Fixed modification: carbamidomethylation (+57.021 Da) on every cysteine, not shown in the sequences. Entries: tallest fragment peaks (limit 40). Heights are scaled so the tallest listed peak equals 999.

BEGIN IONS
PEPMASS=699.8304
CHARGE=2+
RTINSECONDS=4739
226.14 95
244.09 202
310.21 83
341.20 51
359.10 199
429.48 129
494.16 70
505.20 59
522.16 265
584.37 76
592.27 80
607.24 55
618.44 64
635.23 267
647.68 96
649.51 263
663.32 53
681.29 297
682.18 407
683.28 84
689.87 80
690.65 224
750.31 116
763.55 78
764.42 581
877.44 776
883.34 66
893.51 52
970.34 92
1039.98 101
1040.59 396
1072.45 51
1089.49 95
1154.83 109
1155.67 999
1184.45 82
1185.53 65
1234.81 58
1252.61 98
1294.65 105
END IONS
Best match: NEDYIDGYLYK[+6.0201]
Confidence: almost certain, 99%
Mods: a heavy SILAC label on K11; Monoisotopic mass: 1397.6446 Da; Intensity explained: 69%; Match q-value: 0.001; Precursor neutral mass: 1397.646 Da; Stretches of unproven order: N1-E2, L9-K11
Matched peaks: b2-H2O 226.14; b2 244.09; b3-H2O 341.20; b3 359.10; y3 429.48; a4 494.16; b4-NH3 505.20; b4 522.16; y4 592.27; a5 607.24; b5 635.23; y5 649.51; p-H2O(2+) 690.65; b6 750.31; y6 764.42; y7 877.44; b8 970.34; y8 1040.59; y9 1155.67

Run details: This sample is of Saccharomyces cerevisiae origin. The study seeks yeast proteins whose older copies are preferentially retained by mother cells at division, which may contribute to replicative aging. Virgin G1 cells were grown through one synchronized cycle while newly synthesized proteins were labelled with stable-isotope amino acids; mother and daughter cells were then separated and their proteomes analysed in three datasets, each fractionated. Recorded for this sample: run type: fraction series; material: daughter cells; time: one synchronized cell cycle from virgin G1 cells; fraction: 2. enzyme=trypsin. The measurements were made on LTQ Orbitrap. The fragment scans are low resolution (about ±0.5 m/z).